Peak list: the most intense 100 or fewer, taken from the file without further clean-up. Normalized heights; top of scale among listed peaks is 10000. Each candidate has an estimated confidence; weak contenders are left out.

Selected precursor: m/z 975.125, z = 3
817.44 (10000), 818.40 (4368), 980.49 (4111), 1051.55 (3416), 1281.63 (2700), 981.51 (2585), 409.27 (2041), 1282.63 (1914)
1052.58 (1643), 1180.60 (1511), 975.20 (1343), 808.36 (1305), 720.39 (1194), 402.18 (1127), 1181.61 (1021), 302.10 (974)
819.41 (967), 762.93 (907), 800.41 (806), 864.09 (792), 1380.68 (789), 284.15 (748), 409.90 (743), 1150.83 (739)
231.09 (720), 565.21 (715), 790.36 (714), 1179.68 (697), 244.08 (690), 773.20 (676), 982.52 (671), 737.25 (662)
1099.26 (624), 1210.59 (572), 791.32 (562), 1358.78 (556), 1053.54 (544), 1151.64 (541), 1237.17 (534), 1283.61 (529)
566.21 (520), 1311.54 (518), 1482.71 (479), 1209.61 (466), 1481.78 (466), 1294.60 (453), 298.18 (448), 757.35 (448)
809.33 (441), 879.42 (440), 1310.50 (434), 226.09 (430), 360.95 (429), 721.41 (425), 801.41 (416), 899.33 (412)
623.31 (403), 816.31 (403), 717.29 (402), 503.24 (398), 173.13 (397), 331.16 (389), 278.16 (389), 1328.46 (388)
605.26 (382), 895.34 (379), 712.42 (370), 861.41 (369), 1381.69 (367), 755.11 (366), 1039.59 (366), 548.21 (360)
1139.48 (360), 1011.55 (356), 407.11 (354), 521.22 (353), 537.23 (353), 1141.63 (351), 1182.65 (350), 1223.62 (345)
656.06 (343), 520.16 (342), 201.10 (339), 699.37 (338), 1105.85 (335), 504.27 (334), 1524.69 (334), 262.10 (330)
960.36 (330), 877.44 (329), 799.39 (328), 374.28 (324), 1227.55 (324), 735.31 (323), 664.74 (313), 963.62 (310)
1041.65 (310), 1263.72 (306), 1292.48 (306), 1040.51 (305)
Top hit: GPEGPQGPPGHQ(+0.98)GPPGPDEC(+57.02)EILDIIMK (60%); or something else (40%)
Observed mass: 2922.353 Da
Explained peaks: {"278.16": "y2", "284.15": "b3", "409.27": "b9^2+", "605.26": "b7-H2O", "623.31": "b7", "720.39": "b8", "721.41": "b8 13C", "799.39": "b9-H2O", "800.41": "b9-NH3", "801.41": "b9-NH3 13C", "817.44": "b9", "818.40": "b9 13C", "864.09": "y15^2+", "1011.55": "b11", "1180.60": "b13-NH3", "1181.61": "b13-NH3 13C", "1210.59": "b24^2+", "1263.72": "y10", "1294.60": "b14"}

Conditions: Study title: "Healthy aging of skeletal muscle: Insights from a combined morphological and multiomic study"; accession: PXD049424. Sample species: Homo sapiens. The sample: material: skeletal muscle biopsy; clinical group: healthy (no neuromuscular disorder); extract: whole tissue protein lysate, tryptic digest. Protease for the digest: trypsin. Data were collected with HCD fragmentation on Orbitrap Fusion Lumos. Fragments were measured at unit resolution, so match them within 0.5 m/z.